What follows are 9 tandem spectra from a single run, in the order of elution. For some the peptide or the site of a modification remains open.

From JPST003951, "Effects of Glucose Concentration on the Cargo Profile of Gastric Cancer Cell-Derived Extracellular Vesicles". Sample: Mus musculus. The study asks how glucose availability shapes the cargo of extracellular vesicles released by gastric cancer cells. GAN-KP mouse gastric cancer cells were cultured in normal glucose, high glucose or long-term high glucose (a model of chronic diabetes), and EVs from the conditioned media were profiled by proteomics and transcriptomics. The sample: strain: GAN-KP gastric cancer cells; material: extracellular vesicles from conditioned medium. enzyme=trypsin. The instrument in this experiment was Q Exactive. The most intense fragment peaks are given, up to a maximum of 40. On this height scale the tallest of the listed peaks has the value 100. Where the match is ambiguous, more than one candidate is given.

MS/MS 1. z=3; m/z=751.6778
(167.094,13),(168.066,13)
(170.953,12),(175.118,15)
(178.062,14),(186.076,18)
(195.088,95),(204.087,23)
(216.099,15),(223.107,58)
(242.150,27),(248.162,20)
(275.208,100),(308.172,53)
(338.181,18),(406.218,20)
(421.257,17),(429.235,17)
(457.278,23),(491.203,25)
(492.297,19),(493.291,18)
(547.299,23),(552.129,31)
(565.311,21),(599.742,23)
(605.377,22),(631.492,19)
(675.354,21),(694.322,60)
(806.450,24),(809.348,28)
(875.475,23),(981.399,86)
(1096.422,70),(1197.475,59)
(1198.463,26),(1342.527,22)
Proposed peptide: EKGHIQLSYTDGDDC(cam)GSDKK
Estimated probability: 0.90
Other contenders: -
Formula: C92H145N27O37S | Precursor error: +4.4 ppm | Backbone bonds with an ion: 8 of 19 | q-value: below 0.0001 | Protein's organism: Mus musculus | Precursor neutral mass: 2252.012 Da
Peaks accounted for:
167.094	int GH-28
195.088	int GH
242.150	int IQ
275.208	y2
308.172	int GHI
338.181	b6-18^2
491.203	y9^2
492.297	int HIQL
547.299	b5-18
565.311	b5
675.354	b6-18
694.322	y6
806.450	b7
809.348	y7
875.475	b8-18
981.399	y9
1096.422	y10
1197.475	y11
1342.527	y12-18

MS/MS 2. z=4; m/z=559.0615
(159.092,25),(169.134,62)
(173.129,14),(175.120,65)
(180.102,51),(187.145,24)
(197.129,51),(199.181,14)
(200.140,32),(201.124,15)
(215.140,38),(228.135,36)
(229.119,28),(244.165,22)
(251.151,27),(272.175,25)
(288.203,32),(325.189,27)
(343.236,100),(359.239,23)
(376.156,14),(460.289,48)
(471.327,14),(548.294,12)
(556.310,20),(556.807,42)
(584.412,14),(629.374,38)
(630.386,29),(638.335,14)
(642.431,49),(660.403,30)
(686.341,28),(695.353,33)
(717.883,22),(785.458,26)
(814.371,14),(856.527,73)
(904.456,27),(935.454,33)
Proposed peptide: KNLNYLHLDYNFNLKPVK
Estimated probability: 0.60
Other contenders: another sequence or form [0.40]
Precursor neutral mass: 2232.217 Da
Peaks accounted for:
343.236	y3
471.327	y4
584.412	y5
686.341	b11-17^2

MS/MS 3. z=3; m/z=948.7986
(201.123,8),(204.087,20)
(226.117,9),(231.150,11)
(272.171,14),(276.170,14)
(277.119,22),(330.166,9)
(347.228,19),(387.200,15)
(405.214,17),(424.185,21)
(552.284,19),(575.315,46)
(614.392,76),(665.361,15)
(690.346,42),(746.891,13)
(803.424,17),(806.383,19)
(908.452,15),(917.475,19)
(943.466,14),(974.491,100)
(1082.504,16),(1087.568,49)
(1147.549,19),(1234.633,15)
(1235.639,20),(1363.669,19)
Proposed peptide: KFEFIQDESGGDKEFLGNLDNNSLK
Estimated probability: 0.99
Other contenders: -
Formula: C125H190N32O44 | Precursor error: +4.4 ppm | Backbone bonds with an ion: 14 of 24 | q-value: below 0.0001 | Protein's organism: Mus musculus | Precursor neutral mass: 2843.374 Da
Peaks accounted for:
201.123	int SL
276.170	b2
277.119	int FE
347.228	y3
387.200	b3-18
405.214	b3
424.185	int FEF
552.284	b4
575.315	y5
665.361	b5
690.346	y6
803.424	y7
908.452	b7
917.475	y8
974.491	y9
1087.568	y10
1234.633	y11
1235.639	y11 iso1
1363.669	y12

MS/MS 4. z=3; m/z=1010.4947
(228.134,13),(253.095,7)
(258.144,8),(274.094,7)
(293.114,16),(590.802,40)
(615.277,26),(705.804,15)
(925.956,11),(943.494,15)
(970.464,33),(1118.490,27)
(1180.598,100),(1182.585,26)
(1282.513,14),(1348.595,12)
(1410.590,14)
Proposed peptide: KPPM(ox)M(ox)SIDDAYEVLNLPIGQGLHDESK
Estimated probability: 0.60
Other contenders: another sequence or form [0.40]
Precursor neutral mass: 3028.462 Da
Peaks accounted for:
228.134	int LN
253.095	int HD
293.114	int YE
590.802	y11^2
615.277	y5
705.804	b12^2
970.464	y9
1118.490	b10
1180.598	y11
1410.590	b12

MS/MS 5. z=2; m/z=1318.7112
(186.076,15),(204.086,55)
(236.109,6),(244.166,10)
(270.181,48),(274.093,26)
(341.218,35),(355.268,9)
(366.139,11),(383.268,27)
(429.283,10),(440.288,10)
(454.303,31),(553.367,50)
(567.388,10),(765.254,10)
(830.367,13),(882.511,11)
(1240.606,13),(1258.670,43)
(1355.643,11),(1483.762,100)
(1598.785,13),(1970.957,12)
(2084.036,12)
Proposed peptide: GVLIAVLDTGVDPGAPGMQVTTDGKPK
Estimated probability: 0.90
Other contenders: -
Formula: C115H194N30O38S | Precursor error: +7.1 ppm | Backbone bonds with an ion: 9 of 26 | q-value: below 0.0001 | Precursor neutral mass: 2635.408 Da
Peaks accounted for:
244.166	y2
270.181	b3
383.268	b4
429.283	y4
454.303	b5
553.367	b6
1483.762	y15
1598.785	y16
1970.957	y20
2084.036	y21

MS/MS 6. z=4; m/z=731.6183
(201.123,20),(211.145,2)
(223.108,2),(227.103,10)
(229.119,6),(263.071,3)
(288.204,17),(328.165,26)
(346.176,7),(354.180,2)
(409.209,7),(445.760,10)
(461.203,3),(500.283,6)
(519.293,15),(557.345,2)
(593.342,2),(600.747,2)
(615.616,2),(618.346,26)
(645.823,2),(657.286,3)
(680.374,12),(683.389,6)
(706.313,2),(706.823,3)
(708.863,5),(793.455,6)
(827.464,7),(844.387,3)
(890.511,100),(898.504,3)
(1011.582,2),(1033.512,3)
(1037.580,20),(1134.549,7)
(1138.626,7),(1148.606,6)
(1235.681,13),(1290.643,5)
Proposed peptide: HPEKESEAC(cam)MLVFQPELADVLPDLR
Estimated probability: 0.90
Other contenders: -
Formula: C128H203N33O41S2 | Precursor error: +6.3 ppm | Backbone bonds with an ion: 6 of 24 | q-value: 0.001 | Protein's organism: Mus musculus | Precursor neutral mass: 2922.444 Da
Peaks accounted for:
288.204	y2
500.283	y4
706.313	b12^2
827.464	y7
898.504	y8
1011.582	y9

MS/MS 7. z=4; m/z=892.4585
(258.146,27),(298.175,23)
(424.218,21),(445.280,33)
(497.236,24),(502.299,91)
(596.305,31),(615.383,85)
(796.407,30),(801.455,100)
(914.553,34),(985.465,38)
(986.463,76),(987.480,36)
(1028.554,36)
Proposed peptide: EGSLQVGNEAPVTGSSPLGATQLDTDGALWLGGLQK
Estimated probability: 0.60
Other contenders: another sequence or form [0.40]
Precursor neutral mass: 3565.805 Da
Peaks accounted for:
258.146	y2-17
298.175	int PVT
445.280	y4
497.236	b5-18
502.299	y5
596.305	b6-18
615.383	y6
801.455	y7
914.553	y8
985.465	b10

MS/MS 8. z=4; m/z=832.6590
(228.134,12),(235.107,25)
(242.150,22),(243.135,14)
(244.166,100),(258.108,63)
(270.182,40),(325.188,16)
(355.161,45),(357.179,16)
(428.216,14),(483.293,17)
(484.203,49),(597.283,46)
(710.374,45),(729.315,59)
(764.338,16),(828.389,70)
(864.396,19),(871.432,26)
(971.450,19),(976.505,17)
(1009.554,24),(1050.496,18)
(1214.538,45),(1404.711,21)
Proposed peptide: GEAVDEGEIAENLPEQEILIQSVC(cam)ETMVPK
Estimated probability: 0.90
Other contenders: -
Formula: C141H231N35O53S2 | Precursor error: +5.1 ppm | Backbone bonds with an ion: 8 of 29 | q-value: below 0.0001 | Protein's organism: Mus musculus | Precursor neutral mass: 3326.607 Da
Peaks accounted for:
228.134	int NL
242.150	int IQ
243.135	int EI
244.166	y2
258.108	b3
325.188	int NLP
355.161	int PEQ
357.179	b4
428.216	int IAEN
484.203	int PEQE
710.374	int PEQEIL
828.389	precursor-17^4
864.396	y7
971.450	b10
1050.496	y9
1214.538	b12
1404.711	y12

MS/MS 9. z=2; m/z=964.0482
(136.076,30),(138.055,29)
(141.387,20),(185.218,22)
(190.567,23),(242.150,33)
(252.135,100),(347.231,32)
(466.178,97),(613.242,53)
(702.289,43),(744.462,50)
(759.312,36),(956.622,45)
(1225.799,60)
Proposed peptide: LQEESDLSLIIAQIVQK
Estimated probability: 0.60
Other contenders: another sequence or form [0.40]
Precursor neutral mass: 1926.082 Da
Peaks accounted for:
242.150	b2
702.289	b6
1225.799	y11